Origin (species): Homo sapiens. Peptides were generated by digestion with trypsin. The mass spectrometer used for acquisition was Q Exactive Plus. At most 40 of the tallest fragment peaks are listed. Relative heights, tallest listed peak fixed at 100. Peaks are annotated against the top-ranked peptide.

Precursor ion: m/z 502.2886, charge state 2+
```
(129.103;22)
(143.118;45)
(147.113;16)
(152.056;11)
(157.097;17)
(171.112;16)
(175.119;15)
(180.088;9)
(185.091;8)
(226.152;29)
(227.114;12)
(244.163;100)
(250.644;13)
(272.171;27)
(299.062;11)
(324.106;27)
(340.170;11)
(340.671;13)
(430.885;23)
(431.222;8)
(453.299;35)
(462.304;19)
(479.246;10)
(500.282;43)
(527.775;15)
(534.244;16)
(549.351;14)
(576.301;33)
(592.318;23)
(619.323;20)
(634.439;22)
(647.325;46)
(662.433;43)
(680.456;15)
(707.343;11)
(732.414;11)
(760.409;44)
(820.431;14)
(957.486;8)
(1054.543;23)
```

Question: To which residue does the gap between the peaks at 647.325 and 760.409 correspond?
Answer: The spacing of 113.084 matches leucine or isoleucine (L/I), whose residue mass is 113.084.

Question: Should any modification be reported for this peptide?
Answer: Yes, this peptide has phosphorylation on S2.

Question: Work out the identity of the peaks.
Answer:
147.113 → y1 +K
244.163 → y2 +P
324.106 → b2 +RS(+79.97)
534.244 → b4 +PI
647.325 → b5 +L
760.409 → b6 +L
129.103 → y1-18
549.351 → b5-98
662.433 → b6-98
732.414 → a6
453.299 → parent-98^2

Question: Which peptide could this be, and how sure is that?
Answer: RS(+79.97)PILLPK
How sure: very strong